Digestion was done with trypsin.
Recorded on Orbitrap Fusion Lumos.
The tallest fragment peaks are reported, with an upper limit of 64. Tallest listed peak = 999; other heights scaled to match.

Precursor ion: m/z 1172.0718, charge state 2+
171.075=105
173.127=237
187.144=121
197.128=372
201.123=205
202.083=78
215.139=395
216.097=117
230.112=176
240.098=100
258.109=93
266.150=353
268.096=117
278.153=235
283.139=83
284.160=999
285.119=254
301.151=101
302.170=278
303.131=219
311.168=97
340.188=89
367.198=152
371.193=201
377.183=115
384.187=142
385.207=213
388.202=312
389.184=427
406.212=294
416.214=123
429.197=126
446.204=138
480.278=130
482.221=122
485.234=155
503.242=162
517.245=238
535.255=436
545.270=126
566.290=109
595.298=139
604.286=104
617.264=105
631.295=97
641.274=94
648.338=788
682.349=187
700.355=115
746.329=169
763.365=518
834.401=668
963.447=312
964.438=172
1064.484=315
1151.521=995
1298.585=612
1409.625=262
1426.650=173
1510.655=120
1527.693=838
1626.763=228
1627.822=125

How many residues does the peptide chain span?
Its length is 21 residues.

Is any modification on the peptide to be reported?
None to report.

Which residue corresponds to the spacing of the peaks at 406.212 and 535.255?
The residue mass of glutamate (E) is 129.043, which matches the gap of 129.043.

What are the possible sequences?
#1 LTSLTNSVTQFSTEADLEQMK (very strong, 99%)

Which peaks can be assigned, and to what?
y2	278.153
y3	406.212
y4	535.255
y5	648.338
y6	763.365
y7	834.401
y8	963.447
y9	1064.484
y10	1151.521
y11	1298.585
y12	1426.650
y13	1527.693
y14	1626.763
b2	215.139
b3	302.170
y3-H2O	388.202
y3-NH3	389.184
y4-H2O	517.245
y12-NH3	1409.625
b2-H2O	197.128
b3-H2O	284.160
b7-NH3	700.355
a2	187.144
internal-SL-CO	173.127
internal-SL	201.123
internal-NS	202.083
internal-TN	216.097
internal-TQ	230.112
internal-EQ-H2O	240.098
internal-EQ	258.109
internal-NSV-H2O	283.139
internal-TNS-H2O	285.119
internal-NSV	301.151
internal-TNS	303.131
internal-LEQ	371.193
internal-TQF	377.183
internal-SLTN	416.214
internal-EADL	429.197

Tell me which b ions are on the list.
b2 and b3.

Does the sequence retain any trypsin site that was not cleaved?
No.

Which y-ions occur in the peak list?
y2, y3, y4, y5, y6, y7, y8, y9, y10, y11, y12, y13 and y14.